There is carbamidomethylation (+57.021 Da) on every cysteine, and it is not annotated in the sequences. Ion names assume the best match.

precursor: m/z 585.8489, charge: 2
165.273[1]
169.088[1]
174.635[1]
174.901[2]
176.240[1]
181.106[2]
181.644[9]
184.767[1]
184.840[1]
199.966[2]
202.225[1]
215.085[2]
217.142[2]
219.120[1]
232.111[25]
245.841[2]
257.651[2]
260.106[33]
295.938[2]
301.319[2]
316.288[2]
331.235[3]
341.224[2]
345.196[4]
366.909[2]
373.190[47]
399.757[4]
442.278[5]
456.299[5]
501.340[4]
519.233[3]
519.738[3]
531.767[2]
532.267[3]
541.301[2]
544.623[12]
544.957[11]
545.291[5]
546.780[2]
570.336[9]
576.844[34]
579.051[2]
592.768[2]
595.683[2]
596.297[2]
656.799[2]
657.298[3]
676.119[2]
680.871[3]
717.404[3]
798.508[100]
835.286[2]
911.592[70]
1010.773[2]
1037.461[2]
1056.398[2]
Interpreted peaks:
232.111: a(2)
260.106: b(2)
331.235: y(3)
345.196: a(3)
373.190: b(3)
399.757: y(8)++
456.299: y(9)++
501.340: y(5)
576.844: prec-H2O++
798.508: y(8)
911.592: y(9)
Call: CVLPSLAVALK
Probability: 90%
Modifications: only the fixed ones
Matched intensity: 72%
Backbone bonds with an ion: 4 of 10
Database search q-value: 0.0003
Precursor neutral mass: 1169.683 Da
Order not shown by the fragments: C1-V2, P4-L6, A7-V8, A9-K11

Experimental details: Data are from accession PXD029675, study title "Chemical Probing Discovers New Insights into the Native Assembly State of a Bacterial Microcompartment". The sample derives from Salmonella enterica subsp. enterica serovar Typhimurium str. LT2. Recorded for this sample: strain: LT2; treatment: DSSO cross-linker. Proteins were proteolysed with trypsin. The peptide ions were fragmented by CID; the mass spectrometer was Orbitrap Fusion Lumos.